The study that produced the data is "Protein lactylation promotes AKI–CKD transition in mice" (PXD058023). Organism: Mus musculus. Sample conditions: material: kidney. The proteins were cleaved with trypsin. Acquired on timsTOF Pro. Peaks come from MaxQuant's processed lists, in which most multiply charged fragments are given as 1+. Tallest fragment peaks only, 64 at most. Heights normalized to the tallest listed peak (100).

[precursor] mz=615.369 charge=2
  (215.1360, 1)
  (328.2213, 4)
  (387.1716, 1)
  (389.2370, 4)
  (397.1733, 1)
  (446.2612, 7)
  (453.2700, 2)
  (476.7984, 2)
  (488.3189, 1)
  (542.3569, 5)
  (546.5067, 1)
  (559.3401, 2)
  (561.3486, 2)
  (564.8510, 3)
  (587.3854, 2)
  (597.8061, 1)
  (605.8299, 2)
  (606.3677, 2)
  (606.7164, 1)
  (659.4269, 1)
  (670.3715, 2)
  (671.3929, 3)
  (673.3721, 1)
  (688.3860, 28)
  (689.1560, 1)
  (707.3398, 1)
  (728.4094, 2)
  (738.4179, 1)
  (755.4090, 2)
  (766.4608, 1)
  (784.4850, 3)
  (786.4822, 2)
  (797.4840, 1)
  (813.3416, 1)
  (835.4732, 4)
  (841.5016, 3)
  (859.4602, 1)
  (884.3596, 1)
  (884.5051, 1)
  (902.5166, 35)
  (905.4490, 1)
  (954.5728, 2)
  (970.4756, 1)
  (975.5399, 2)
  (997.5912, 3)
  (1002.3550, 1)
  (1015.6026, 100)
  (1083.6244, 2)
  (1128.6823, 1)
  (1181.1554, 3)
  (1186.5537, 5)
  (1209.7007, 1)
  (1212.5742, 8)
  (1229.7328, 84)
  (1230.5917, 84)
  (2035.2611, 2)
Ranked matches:
- TIIK(hib)ELGLEK	90%
Calculated mass: 1228.7279 Da
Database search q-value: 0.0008
Protein's organism: Mus musculus
Precursor neutral mass: 1228.723 Da
Cleavage: one end was not made by the enzyme
Residues whose order the peaks leave open: none
Ions assigned: {"b2": 215.1360, "b3": 328.2213, "y3": 389.2370, "y4": 446.2612, "b4": 542.3569, "y5": 559.3401, "y9++": 564.8510, "p-H2O++": 606.3677, "y6-H2O": 670.3715, "b5": 671.3929, "y6": 688.3860, "b6-H2O": 766.4608, "b6": 784.4850, "b7": 841.5016, "y7-H2O": 884.5051, "y7": 902.5166, "b8": 954.5728, "y8-H2O": 997.5912, "y8": 1015.6026, "b9": 1083.6244, "y9": 1128.6823, "p": 1229.7328}